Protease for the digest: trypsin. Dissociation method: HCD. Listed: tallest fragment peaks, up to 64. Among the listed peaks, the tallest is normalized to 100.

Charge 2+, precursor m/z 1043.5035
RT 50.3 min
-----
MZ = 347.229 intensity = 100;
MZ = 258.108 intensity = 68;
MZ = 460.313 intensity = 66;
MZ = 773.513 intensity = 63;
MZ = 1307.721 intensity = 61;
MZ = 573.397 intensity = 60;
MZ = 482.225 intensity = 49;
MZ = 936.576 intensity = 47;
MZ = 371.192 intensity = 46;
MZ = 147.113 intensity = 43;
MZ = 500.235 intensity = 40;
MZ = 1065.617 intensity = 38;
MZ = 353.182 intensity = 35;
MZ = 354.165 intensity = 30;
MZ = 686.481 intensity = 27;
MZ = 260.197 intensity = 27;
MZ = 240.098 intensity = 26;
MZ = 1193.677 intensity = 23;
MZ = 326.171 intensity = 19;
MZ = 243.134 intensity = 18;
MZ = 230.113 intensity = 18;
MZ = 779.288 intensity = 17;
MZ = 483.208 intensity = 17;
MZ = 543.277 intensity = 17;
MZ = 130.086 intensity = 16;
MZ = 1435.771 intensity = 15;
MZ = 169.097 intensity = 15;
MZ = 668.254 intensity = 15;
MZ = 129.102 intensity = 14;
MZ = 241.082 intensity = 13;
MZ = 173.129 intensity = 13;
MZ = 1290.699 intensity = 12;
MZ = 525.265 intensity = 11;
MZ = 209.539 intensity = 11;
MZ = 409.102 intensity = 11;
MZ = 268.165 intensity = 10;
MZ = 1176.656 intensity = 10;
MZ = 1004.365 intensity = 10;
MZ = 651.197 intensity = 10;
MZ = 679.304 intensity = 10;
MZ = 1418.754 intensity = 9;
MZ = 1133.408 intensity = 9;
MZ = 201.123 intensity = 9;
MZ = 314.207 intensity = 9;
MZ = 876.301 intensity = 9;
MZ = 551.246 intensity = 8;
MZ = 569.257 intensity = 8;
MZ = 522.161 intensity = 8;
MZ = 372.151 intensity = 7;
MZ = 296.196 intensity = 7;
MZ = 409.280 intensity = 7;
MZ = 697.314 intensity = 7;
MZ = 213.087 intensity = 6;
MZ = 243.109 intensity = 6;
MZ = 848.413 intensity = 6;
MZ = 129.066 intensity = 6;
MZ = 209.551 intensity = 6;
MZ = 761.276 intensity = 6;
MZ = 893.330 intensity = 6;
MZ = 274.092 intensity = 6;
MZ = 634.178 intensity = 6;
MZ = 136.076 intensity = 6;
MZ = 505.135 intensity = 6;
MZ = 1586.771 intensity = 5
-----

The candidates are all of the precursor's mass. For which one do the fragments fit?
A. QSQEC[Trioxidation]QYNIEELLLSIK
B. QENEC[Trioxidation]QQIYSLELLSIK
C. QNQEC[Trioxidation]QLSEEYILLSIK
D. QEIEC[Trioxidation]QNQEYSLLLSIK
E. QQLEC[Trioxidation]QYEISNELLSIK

Which one? D, QEIEC[Trioxidation]QNQEYSLLLSIK. Ion matches (b and y): 6 for A, 8 for B, 10 for C, 18 for D and 5 for E.

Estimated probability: 0.90
What each peak is: 129.102 is y1-18 | 130.086 is y1-17 | 136.076 is immonium Y | 147.113 is y1 | 173.129 is int SL-28 | 201.123 is int SL | 230.113 is a2 | 240.098 is b2-18 | 241.082 is b2-17 | 243.109 is int QN | 243.134 is int EI | 258.108 is b2 | 260.197 is y2 | 296.196 is int SLL-18 | 314.207 is int SLL | 347.229 is y3 | 353.182 is b3-18 | 354.165 is b3-17 | 371.192 is b3 | 372.151 is int NQE | 409.102 is int EC[Trioxidation]Q | 460.313 is y4 | 482.225 is b4-18 | 483.208 is b4-17 | 500.235 is b4 | 522.161 is int C[Trioxidation]QNQ | 573.397 is y5 | 686.481 is y6 | 761.276 is b6-18 | 773.513 is y7 | 779.288 is b6 | 876.301 is b7-17 | 893.330 is b7 | 936.576 is y8 | 1004.365 is b8-17 | 1065.617 is y9 | 1133.408 is b9-17 | 1176.656 is y10-17 | 1193.677 is y10 | 1290.699 is y11-17 | 1307.721 is y11 | 1418.754 is y12-17 | 1435.771 is y12 | 1586.771 is y13